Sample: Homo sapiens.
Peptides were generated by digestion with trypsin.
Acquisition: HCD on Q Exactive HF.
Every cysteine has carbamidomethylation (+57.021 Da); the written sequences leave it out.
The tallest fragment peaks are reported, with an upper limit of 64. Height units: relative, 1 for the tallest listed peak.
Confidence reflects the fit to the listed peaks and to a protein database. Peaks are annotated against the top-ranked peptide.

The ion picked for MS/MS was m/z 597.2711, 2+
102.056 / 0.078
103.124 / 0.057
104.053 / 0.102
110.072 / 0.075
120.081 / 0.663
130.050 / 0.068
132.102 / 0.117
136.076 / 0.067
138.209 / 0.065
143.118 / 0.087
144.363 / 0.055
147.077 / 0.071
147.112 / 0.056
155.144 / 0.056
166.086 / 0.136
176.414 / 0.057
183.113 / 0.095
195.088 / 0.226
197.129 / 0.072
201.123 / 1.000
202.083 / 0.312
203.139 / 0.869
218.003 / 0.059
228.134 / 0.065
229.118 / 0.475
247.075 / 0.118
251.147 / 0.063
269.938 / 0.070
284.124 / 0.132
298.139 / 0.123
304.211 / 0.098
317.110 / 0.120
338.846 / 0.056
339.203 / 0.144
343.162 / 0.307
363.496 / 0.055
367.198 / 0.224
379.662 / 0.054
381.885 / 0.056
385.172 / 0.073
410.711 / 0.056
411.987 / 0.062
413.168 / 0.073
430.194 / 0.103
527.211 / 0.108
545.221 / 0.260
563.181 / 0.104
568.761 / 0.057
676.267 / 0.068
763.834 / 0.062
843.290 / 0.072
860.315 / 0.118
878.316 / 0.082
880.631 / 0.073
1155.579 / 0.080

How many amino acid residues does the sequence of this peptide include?
Number of residues: 11.

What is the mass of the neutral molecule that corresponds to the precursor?
Subtract 1.00728 from the m/z and multiply the result by 2: 1192.528 Da.

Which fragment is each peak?
a2: 201.123
y2: 203.139
b2: 229.118
NS internal: 202.083
b3: 343.162
b5: 545.221
NSD internal: 317.110
DM internal: 247.075
b8-H2O: 860.315
b5-H2O: 527.211
b4: 430.194
M immonium: 104.053
b8: 878.316
b4-NH3: 413.168
b6: 676.267
LN internal: 228.134

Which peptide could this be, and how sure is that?
DLNSDMDSILA
Confidence in the match: secure

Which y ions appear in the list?
y2.

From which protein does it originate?
Trifunctional enzyme subunit alpha, mitochondrial (HADHA, P40939), residues 647 to 657.

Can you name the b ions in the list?
b2, b3, b4, b5, b6 and b8.

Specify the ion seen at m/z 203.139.
That's y2 at m/z 203.139, in other words the last 2 residues (LA), charge 1+.